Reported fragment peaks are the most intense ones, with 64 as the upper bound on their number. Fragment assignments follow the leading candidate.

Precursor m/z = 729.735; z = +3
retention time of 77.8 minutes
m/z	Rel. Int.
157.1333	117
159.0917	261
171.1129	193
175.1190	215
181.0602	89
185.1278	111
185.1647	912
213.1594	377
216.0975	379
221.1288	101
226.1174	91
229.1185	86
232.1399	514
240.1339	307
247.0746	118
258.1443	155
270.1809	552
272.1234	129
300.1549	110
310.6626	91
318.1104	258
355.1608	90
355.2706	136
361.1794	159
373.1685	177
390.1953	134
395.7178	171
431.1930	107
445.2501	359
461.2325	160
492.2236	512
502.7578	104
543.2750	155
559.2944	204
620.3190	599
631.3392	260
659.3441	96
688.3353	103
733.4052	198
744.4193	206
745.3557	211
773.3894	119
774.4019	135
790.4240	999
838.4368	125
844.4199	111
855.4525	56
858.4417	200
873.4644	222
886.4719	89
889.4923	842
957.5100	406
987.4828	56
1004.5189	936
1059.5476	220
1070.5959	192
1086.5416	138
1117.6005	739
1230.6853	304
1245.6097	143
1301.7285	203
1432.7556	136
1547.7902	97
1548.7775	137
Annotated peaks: {"AI-CO internal": 157.1333, "GI internal": 171.1129, "y1": 175.1190, "AI internal": 185.1278, "a2": 185.1647, "b2": 213.1594, "ID internal": 229.1185, "y2": 232.1399, "EK-H2O internal": 240.1339, "DM internal": 247.0746, "EK internal": 258.1443, "b3": 270.1809, "DVG internal": 272.1234, "GIE internal": 300.1549, "y5(2+)": 310.6626, "DMA internal": 318.1104, "EKD-H2O internal": 355.1608, "y3": 361.1794, "EKD internal": 373.1685, "y7(2+)": 395.7178, "DMAI internal": 431.1930, "y8(2+)": 445.2501, "y4": 492.2236, "y9(2+)": 502.7578, "y5": 620.3190, "y6": 733.4052, "y7-NH3": 773.3894, "y14(2+)": 774.4019, "y7": 790.4240, "y15(2+)": 838.4368, "b8": 886.4719, "y8": 889.4923, "b9": 957.5100, "y9-NH3": 987.4828, "y9": 1004.5189, "b10": 1070.5959, "y10": 1117.6005, "y11": 1230.6853, "y12": 1301.7285, "y13": 1432.7556, "y14": 1547.7902}
Putative peptide: IVGIEKDMAIIDVGLKMEGR
Assignment confidence: 0.99
PTMs: none
Elemental formula: C95H167N25O29S2
Theoretical neutral mass: 2186.1803 Da
Intensity explained: 76%
Cleavages seen: 17 of 19
Precursor neutral mass: 2186.183 Da
Residues whose order the peaks leave open: I1-V2, I4-E5

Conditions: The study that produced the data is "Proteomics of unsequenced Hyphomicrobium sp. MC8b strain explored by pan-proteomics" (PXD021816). Derived from Hyphomicrobium sp. MC8b. Cell pellets lysed in LDS buffer with bead beating; short SDS-PAGE, single gel band in-gel trypsin digestion; nanoLC C18 90-min gradient on Q Exactive HF, Top20 data-dependent HCD, label-free quantification. The sample: strain: MC8b; material: cells; medium: mineral minimal medium; time: exponential phase; genome: PRJEB40967. Proteins were subjected to digestion with trypsin. The experiment used Q Exactive HF as its mass spectrometer.